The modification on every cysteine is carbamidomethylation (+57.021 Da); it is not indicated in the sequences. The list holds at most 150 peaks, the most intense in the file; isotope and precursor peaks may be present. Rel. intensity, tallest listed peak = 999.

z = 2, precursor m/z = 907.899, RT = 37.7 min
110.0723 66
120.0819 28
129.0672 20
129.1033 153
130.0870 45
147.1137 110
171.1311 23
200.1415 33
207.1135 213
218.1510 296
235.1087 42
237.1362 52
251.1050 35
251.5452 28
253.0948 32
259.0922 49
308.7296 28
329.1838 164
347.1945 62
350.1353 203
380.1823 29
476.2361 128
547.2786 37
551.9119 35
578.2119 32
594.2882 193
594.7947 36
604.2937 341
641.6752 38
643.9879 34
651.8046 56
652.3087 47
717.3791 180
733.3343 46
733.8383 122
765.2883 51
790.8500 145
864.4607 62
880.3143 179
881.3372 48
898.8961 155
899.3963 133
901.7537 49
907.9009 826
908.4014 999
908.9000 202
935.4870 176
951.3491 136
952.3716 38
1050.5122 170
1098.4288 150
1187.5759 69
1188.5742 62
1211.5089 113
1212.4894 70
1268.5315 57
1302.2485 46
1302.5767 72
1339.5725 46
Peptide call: SFDYDHDAFLGAEEAK
Estimated probability: 99%
Molecular formula: C81H111N19O29 | Matched intensity: 89% | Protein match: Calumenin (CALU, O43852)
Annotated peaks: 110.0723 [Imm-H], 120.0819 [Imm-F], 129.0672 [int GA], 129.1033 [y1-H2O+], 130.0870 [y1-NH3+], 147.1137 [y1+], 200.1415 [y2-H2O+], 207.1135 [a2+], 218.1510 [y2+], 235.1087 [b2+], 253.0948 [int DH], 259.0922 [int EE], 329.1838 [y3-H2O+], 347.1945 [y3+], 350.1353 [b3+], 476.2361 [y4+], 547.2786 [y5+], 594.2882 [y11++], 594.7947 [y11++ M+1], 604.2937 [y6+], 651.8046 [y12++], 652.3087 [y12++ M+1], 717.3791 [y7+], 733.3343 [y13++], 765.2883 [b6+], 790.8500 [y14++], 864.4607 [y8+], 880.3143 [b7+], 898.8961 [precursor-H2O++], 899.3963 [precursor-H2O++ M+1], 907.9009 [precursor++], 908.4014 [precursor++ M+1], 908.9000 [precursor++ M+2], 935.4870 [y9+], 951.3491 [b8+], 1050.5122 [y10+], 1098.4288 [b9+], 1187.5759 [y11+], 1188.5742 [y11+ M+1], 1211.5089 [b10+], 1268.5315 [b11+], 1339.5725 [b12+]

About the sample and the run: In terms of species, the sample is from Homo sapiens. Fragmentation was carried out by HCD.